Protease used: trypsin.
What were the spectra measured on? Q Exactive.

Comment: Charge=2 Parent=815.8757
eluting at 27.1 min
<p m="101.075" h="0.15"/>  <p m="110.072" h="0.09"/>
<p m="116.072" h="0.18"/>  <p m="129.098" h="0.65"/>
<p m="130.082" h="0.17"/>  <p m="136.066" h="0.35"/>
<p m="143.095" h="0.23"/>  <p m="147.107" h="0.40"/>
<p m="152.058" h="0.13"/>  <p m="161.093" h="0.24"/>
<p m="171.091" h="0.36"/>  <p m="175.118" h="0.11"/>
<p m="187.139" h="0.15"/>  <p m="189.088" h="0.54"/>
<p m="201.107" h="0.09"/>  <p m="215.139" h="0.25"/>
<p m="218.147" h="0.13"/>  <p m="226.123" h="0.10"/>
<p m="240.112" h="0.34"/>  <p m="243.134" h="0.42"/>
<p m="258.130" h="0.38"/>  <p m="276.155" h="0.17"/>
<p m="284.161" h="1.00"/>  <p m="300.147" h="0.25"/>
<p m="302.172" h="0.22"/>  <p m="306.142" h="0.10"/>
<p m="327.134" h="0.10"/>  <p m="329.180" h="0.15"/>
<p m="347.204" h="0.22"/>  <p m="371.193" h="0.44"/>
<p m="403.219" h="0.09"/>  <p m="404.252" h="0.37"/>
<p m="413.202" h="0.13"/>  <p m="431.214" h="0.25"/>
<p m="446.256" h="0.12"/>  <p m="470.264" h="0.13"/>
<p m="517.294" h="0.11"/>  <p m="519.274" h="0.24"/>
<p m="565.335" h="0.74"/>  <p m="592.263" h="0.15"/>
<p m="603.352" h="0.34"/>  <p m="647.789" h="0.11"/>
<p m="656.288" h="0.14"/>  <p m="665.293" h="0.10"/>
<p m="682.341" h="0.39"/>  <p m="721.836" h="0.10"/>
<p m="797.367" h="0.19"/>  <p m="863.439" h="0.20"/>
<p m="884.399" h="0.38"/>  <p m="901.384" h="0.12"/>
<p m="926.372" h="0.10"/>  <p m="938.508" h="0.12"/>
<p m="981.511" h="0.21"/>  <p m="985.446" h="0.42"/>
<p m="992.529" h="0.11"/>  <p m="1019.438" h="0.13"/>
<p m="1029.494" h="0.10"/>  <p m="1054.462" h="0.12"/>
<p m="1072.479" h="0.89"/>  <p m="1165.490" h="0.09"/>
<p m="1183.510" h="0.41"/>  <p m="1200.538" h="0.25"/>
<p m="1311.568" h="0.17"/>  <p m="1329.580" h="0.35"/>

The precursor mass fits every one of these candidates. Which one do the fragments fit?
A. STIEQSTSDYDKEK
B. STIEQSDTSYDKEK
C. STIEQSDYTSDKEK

STIEQSTSDYDKEK, choice A. b and y ions matched in the spectrum: 15 for A, 13 for B and 12 for C.

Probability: 99%
Annotation: 161.093 a2 | 189.088 b2 | 215.139 int(TI) | 243.134 int(IE) | 276.155 y2 | 284.161 b3-18 | 302.172 b3 | 371.193 int(IEQ) | 403.219 a4 | 404.252 y3 | 413.202 b4-18 | 431.214 b4 | 519.274 y4 | 592.263 y10-17(2+) | 656.288 y11-18(2+) | 665.293 y11(2+) | 682.341 y5 | 721.836 y12(2+) | 797.367 y6 | 884.399 y7 | 985.446 y8 | 1054.462 y9-18 | 1072.479 y9 | 1183.510 y10-17 | 1200.538 y10 | 1311.568 y11-18 | 1329.580 y11